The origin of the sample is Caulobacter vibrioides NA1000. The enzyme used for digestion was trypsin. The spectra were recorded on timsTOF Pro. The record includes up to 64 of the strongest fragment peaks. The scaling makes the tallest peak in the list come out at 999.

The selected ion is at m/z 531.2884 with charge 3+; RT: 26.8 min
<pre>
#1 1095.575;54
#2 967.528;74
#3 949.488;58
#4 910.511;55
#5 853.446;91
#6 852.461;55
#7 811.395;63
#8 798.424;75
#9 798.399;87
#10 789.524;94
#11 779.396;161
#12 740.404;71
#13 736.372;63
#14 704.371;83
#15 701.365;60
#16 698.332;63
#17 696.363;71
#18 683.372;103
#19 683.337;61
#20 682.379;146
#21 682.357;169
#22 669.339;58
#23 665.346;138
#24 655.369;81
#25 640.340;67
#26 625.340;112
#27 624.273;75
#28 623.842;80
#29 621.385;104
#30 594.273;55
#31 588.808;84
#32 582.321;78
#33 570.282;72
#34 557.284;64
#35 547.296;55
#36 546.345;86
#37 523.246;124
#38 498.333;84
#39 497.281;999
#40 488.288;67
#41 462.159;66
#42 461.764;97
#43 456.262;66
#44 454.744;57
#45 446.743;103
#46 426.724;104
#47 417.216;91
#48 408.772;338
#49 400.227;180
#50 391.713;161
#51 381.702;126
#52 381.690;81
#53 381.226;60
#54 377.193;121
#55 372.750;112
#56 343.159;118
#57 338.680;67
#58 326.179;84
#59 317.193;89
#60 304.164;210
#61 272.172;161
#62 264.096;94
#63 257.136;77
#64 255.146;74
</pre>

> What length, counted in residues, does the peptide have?
Number of residues: 17.

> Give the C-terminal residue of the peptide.
Arginine, symbol R.

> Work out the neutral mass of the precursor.
1590.843 Da, i.e. (m/z − 1.00728) × 3.

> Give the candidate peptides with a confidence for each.
LAVNPSGTGLGQPGAPR - 0.99

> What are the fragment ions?
- 497.281: y5+
- 400.227: y4+
- 682.357: y7+
- 272.172: y2+
- 779.396: b9-H2O+
- 665.346: y7-NH3+
- 343.159: internal PSGT
- 625.340: y6+
- 326.179: y3-NH3+
- 588.808: y13-H2O++
- 704.371: y15++
- 582.321: b6+
- 255.146: y2-NH3+
- 967.528: b11+
- 740.404: b8+
- 852.461: y9+
- 910.511: b10+
- 1095.575: b12+

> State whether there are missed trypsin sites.
It has none.

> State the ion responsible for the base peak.
The ion y5+ gives the peak at m/z 497.281; it corresponds to the last 5 residues (PGAPR), charge 1+.